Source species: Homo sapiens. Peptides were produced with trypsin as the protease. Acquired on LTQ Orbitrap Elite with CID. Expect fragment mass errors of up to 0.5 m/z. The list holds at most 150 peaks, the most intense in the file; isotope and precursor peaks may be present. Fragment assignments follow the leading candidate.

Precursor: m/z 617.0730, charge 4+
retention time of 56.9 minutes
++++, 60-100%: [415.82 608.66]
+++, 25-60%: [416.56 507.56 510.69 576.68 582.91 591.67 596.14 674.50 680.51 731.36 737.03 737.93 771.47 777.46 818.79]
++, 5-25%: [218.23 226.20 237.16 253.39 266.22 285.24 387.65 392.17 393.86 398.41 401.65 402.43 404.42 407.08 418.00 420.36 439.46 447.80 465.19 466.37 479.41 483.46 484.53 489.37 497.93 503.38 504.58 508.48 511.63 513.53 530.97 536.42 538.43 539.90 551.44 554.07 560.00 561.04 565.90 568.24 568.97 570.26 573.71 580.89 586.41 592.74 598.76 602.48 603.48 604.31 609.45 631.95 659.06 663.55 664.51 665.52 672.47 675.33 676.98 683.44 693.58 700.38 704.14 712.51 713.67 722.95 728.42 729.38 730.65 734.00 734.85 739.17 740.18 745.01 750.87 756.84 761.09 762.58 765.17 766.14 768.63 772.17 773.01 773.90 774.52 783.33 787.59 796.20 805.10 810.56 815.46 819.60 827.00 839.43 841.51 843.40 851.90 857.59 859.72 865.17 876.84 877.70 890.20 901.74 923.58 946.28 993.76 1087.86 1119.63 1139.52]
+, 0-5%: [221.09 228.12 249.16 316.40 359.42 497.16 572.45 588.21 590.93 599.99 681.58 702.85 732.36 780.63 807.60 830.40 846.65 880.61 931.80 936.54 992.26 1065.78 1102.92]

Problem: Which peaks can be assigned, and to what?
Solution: y2 = 218.23 | y13^2 = 680.51 | y14^2 = 737.03 | y15^2 = 818.79 | y16^3 = 591.67 | b2 = 266.22 | b4 = 465.19 | b7 = 830.40 | b7^2 = 415.82 | b9^2 = 554.07 | b12^2 = 674.50 | b13^2 = 731.36

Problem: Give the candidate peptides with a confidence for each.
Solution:
  HQAQIDHYLGLANKNVKDAMAK (99%)

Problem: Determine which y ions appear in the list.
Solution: y2, y13, y14, y15 and y16.

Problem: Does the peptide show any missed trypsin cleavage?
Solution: 2 altogether: after K14 and K17.